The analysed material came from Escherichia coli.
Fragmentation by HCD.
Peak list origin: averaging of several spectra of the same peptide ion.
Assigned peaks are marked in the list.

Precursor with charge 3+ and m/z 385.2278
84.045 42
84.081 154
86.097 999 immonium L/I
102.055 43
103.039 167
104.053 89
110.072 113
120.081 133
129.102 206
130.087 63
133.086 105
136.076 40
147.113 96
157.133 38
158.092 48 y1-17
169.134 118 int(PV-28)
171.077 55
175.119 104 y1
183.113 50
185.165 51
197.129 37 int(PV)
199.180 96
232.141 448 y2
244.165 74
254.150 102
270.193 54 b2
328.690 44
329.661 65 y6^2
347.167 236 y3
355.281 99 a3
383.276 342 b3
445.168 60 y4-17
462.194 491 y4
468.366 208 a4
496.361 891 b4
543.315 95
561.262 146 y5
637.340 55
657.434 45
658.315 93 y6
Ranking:
* RIILPVN(deam)DGR, probability 0.99
Mods: deamidation on N7 | Elemental formula: C50H88N16O15 | Monoisotopic mass: 1152.6615 Da | Cleavages seen: 8 of 9 | Protein's organism: Escherichia coli